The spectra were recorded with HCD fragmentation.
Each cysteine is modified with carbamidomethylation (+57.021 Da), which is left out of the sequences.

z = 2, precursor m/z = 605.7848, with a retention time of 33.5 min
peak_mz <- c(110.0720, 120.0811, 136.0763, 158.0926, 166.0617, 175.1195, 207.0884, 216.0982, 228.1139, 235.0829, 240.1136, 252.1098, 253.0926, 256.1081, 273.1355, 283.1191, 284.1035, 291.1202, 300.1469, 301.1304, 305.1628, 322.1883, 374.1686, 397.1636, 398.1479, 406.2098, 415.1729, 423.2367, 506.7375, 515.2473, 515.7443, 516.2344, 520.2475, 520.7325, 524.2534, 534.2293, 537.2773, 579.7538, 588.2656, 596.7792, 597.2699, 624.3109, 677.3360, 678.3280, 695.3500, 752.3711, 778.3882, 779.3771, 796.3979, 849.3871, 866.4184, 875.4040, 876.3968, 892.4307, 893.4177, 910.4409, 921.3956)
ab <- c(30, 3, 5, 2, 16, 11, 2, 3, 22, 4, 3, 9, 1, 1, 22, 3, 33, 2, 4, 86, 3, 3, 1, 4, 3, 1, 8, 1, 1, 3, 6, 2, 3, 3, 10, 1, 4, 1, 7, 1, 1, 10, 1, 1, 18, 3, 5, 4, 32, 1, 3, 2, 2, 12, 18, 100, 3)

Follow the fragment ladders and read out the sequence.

For precursor m/z 605.7848 and charge 2+: neutral mass 1209.555 Da.

From a start of water plus a proton (19.018), the y ions read from the C-terminal end:
y1 175.1195: +156.1017 = R
y2 322.1883: +147.0688 = F
y3 423.2367: +101.0484 = T
y4 537.2773: +114.0406 = N
y5 624.3109: +87.0336 = S
y6 695.3500: +71.0391 = A
y7 796.3979: +101.0479 = T
y8 910.4409: +114.0430 = N
Going from the last y ion to the whole peptide (MH+): 300.12 = a gap that may be H + Y, or N + W (this step gives no order)

In the b series, reading runs from the N-terminus and begins at a proton (1.007):
b2 301.1304: +300.1231 = a gap that may be H + Y, or N + W (this step gives no order)
b3 415.1729: +114.0425 = N

Combined: {300.1231}NTASNTFR. These steps give only the mass of each gap.

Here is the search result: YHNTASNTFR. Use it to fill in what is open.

Gap 300.1231 -> YH (300.122)
The whole peptide comes to 1209.553 Da, against 1209.555 measured.

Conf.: 99%
Annotation:
mz,ion
110.0720,immonium H
120.0811,immonium F
136.0763,immonium Y
158.0926,y1-NH3+
175.1195,y1+
216.0982,internal NT
252.1098,internal HN
273.1355,a2+
283.1191,b2-H2O+
301.1304,b2+
305.1628,y2-NH3+
322.1883,y2+
374.1686,internal NTAS
397.1636,b3-H2O+
398.1479,b3-NH3+
406.2098,y3-NH3+
415.1729,b3+
423.2367,y3+
515.2473,y9-H2O++
515.7443,y9-NH3++
520.2475,y4-NH3+
524.2534,y9++
537.2773,y4+
596.7792,precursor-H2O++
597.2699,precursor-NH3++
624.3109,y5+
677.3360,y6-H2O+
678.3280,y6-NH3+
695.3500,y6+
778.3882,y7-H2O+
779.3771,y7-NH3+
796.3979,y7+
892.4307,y8-H2O+
893.4177,y8-NH3+
910.4409,y8+